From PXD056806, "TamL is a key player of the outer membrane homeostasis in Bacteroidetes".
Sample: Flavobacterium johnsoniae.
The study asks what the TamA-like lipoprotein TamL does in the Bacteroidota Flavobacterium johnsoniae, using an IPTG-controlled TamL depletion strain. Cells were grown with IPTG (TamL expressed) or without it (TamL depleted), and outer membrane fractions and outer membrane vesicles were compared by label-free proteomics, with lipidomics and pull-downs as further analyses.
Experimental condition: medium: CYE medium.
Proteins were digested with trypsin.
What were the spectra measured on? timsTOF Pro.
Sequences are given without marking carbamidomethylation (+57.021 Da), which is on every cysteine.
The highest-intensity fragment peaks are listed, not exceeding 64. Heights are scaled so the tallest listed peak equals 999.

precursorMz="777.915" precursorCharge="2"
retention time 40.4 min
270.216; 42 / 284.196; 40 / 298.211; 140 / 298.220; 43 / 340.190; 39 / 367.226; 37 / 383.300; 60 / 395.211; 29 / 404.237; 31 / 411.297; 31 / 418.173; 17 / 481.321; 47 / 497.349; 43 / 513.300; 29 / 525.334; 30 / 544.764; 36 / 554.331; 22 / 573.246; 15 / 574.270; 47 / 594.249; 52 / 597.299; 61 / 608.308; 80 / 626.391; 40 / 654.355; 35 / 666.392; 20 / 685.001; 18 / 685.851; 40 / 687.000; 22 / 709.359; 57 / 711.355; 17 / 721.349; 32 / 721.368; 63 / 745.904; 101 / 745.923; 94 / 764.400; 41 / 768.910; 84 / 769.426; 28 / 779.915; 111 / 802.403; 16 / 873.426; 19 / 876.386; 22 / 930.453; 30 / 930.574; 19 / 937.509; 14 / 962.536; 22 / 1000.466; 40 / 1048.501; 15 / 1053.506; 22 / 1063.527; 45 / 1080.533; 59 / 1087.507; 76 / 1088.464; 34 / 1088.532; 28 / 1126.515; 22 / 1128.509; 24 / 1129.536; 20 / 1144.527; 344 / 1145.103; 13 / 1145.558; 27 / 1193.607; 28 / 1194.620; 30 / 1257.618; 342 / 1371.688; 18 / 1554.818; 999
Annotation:
m/z 608.308: y5
m/z 709.359: y6
m/z 1087.507: y10
m/z 1144.527: y11
m/z 1257.618: y12
m/z 685.851: y13^2
m/z 721.368: y14^2
m/z 298.211: b3
m/z 411.297: b4
m/z 525.334: b6
m/z 626.391: b7
m/z 1080.533: y11-64
m/z 1126.515: y11-18
m/z 1193.607: y12-64
m/z 270.216: a3
m/z 383.300: a4
m/z 768.910: precursor-18^2
m/z 1554.818: precursor
m/z 284.196: int LIG
m/z 1194.620: y12-64 13C
Match: IALIGGTGYTGEM(+15.99)KK
Certainty: firm
Formula: C68H115N17O22S; Matched intensity: 64%; Bond coverage: 9 of 14; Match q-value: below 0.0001; From protein: Phosphoenolpyruvate carboxykinase (ATP) (pckA, A5FK68); Protein positions: 187-201; Protein's organism: Flavobacterium johnsoniae; Neutral mass: 1553.815 Da